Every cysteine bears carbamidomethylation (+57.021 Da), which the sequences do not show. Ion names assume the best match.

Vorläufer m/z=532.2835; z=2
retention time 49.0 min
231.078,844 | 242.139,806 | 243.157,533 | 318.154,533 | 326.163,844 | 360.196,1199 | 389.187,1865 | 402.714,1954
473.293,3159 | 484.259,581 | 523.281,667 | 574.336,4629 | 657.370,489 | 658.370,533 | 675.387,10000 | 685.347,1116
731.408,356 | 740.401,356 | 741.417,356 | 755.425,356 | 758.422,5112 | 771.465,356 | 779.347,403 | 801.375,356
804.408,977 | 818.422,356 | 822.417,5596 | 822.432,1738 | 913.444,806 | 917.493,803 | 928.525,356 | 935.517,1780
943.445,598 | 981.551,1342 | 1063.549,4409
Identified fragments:
y3	360.196
y4	473.293
y5	574.336
y6	675.387
y7	822.417
y8	935.517
b4	389.187
b8	818.422
y6-H2O	657.370
y7-CH4SO	758.422
y7-H2O	804.408
y7-H2O++	402.714
y8-H2O	917.493
y9-CH4SO	928.525
b8-NH3	801.375
prec-H2O++	523.281
Interpretation: AGIM[Oxidation]TTLNAR
Assignment confidence: firm
Lower-ranked matches: none in contention
Mods: oxidation on M4; Calculated mass: 1062.5492 Da; Matched intensity: 70%; Measured neutral mass: 1062.552 Da; Order not fixed by the main ion series: A1-G2, A9-R10

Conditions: The sample derives from Xenopus laevis. Experimental condition: material: chromatin immunoprecipitate from sperm nuclei replicated in egg extract; extract: formaldehyde cross-linked chromatin immunoprecipitation, in-gel tryptic digest. The protein sample was treated with trypsin for digestion. Analysis was carried out on TripleTOF 4600.